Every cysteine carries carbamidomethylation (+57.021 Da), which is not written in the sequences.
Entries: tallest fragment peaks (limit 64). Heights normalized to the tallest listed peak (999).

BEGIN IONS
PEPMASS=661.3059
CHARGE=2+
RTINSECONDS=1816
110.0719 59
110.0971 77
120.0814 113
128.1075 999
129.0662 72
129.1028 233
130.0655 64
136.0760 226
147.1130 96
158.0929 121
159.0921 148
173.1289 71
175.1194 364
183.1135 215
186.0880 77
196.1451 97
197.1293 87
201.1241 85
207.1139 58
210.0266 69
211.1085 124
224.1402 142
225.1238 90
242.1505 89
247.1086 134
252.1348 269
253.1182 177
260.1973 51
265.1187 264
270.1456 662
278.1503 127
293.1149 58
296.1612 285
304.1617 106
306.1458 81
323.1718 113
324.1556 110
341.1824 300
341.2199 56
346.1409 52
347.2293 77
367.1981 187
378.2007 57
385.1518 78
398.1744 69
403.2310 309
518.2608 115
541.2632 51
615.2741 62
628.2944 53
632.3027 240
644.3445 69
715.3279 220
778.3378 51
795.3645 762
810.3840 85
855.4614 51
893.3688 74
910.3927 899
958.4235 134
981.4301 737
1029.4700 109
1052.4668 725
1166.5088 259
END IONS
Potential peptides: {"[+42.0106]-LNAADYNDVER": 0.65, "none of these": 0.35}
Measured neutral mass: 1320.597 Da
Peak identities: {"y1": 175.1194, "y2": 304.1617, "y3": 403.2310, "y4": 518.2608, "y5": 632.3027, "y6": 795.3645, "y7": 910.3927, "y8": 981.4301, "y9": 1052.4668, "y10": 1166.5088, "b2": 270.1456, "b3": 341.1824, "y1-17": 158.0929, "y5-17": 615.2741, "y6-17": 778.3378, "y7-17": 893.3688, "b2-18": 252.1348, "b2-17": 253.1182, "b3-18": 323.1718, "b3-17": 324.1556, "a1": 128.1075, "a2": 242.1505, "internal-NA": 186.0880, "imm. Y": 136.0760}

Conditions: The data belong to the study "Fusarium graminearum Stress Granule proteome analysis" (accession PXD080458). Sample organism: Fusarium graminearum. The sample: extract: stress granule-enriched fraction. Protease used: trypsin. Instrument used: Q Exactive.